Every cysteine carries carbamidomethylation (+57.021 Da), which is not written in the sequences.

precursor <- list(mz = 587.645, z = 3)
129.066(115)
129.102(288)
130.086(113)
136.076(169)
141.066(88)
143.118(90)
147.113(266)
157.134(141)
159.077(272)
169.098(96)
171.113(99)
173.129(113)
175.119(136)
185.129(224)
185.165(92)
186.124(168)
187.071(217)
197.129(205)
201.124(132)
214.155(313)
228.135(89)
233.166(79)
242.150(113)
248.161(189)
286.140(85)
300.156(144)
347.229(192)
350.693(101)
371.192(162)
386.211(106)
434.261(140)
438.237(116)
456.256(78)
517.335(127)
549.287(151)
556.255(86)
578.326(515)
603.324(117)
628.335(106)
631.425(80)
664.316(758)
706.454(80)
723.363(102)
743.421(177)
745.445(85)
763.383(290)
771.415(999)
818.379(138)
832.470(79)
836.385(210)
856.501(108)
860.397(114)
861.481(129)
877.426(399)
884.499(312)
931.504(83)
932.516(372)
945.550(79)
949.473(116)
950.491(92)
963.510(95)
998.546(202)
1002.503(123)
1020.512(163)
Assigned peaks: y_1 +K (147.113) | y_2 +T (248.161) | y_3 +V (347.229) | y_4 +S (434.261) | y_5 +D (549.287) | y_6 +N(deam) (664.316) | y_7 +V (763.383) | y_8 +N (877.426) | b_2 +GE (187.071) | b_3 +L (300.156) | b_4 +R (456.256) | b_5 +F (603.324) | b_6^2 +P (350.693) | b_7 +A (771.415) | b_7^2 (386.211) | b_8 +I (884.499) | b_9 +N (998.546) | y_1-H2O (129.102) | y_1-NH3 (130.086) | y_8-NH3 (860.397) | a_2 (159.077) | a_7 (743.421) | a_8 (856.501) | int(AI-CO) (157.134) | int(PA) (169.098) | int(VT-CO) (173.129) | int(AI) (185.129) | int(VT) (201.124) | int(IN) (228.135)
Top hit: GELRFPAINVN(deam)DSVTK (prob. 0.99)
Elemental formula: C77H125N21O26
Calculated monoisotopic mass: 1759.9105 Da
Matched intensity: 57%
Source protein: Adenosylhomocysteinase (ahcY, Q0KF25)
Protein positions: 211-226

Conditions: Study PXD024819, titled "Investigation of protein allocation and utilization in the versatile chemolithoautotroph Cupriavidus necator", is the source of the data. The sample was taken from Cupriavidus necator H16. Sample conditions: strain: H16 (DSM 428); genome: GCA_000009285.2; material: whole cells; setting: chemostat steady state; medium: minimal medium, ammonium limitation (fructose carbon source); dilution rate: 0.25 per hour. The protease used was trypsin. Fragmentation: HCD; instrument: Q Exactive HF.